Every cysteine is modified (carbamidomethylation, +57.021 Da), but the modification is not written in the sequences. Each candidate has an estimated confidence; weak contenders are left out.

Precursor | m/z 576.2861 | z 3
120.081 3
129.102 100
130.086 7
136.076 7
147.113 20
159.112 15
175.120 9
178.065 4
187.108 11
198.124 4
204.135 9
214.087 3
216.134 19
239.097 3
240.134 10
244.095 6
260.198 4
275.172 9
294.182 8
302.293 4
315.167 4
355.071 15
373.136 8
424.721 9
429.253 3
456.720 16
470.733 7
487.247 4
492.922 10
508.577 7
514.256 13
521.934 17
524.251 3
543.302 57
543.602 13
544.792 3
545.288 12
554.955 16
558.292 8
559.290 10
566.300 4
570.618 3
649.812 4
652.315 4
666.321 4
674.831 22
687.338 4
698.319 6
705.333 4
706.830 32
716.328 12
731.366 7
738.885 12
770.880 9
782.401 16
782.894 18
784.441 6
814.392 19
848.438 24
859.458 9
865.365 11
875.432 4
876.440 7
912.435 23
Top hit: VSKNEEKPVQM[+15.9949]M[+15.9949]FK
Probability: 99%
Theoretical neutral mass: 1725.8430 Da | Intensity explained: 55% | Cleavages seen: 9 of 13 | Protein: Serpin B6 (SERPINB6, P35237) | Taxon: Homo sapiens | Order not fixed by the main ion series: P8-M12
Peak labels: imm(F) (120.081), y1-H2O (129.102), y1-NH3 (130.086), y1 (147.113), a2 (159.112), b2 (187.108), y2 (294.182), NEE internal (373.136), y7-CH4SO++ (424.721), y7++ (456.720), y12+++ (514.256), y4-CH4SO (524.251), parent-CH4SO+++ (554.955), b5 (558.292), parent-NH3+++ (570.618), y10++ (649.812), y5-CH4SO (652.315), y11-CH4SO++ (674.831), b6 (687.338), y11-NH3++ (698.319), y11++ (706.830), y12-CH4SO++ (738.885), y12++ (770.880), y13-CH4SO++ (782.401), y13++ (814.392), y7-CH4SO (848.438), y7 (912.435)

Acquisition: The peptides result from digestion with trypsin.